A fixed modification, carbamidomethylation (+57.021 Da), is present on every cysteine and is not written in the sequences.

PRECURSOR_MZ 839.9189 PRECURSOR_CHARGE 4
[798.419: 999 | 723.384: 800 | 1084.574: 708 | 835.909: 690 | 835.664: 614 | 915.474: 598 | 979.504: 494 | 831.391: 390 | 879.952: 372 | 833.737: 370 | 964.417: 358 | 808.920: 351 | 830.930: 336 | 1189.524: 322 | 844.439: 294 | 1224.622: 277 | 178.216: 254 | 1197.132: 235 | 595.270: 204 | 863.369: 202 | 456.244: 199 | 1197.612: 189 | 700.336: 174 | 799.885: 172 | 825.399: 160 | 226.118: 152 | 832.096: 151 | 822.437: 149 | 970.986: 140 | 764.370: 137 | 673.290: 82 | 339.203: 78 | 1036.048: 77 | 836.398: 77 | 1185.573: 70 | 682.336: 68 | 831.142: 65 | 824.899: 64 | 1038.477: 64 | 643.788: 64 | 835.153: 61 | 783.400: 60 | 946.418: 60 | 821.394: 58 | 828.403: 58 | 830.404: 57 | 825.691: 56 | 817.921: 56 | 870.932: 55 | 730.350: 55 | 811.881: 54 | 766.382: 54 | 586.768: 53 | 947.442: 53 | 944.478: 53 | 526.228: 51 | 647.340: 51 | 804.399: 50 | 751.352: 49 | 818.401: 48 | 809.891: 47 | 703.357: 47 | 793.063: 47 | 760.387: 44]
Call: GWIPRLLEDFGDGGAFPEIHVAQYPLDMGR 0.60
Peak assignments: 700.336: b12²⁺, 804.399: y14-H2O²⁺, 835.664: p-NH3⁴⁺, 835.909: p-NH3⁴⁺ M+1, 970.986: b18-NH3²⁺, 979.504: y8, 1036.048: b19²⁺

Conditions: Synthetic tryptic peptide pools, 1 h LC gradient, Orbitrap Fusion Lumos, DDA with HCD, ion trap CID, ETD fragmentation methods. Note that fragmentation was by HCD. The peptides are synthetic standards.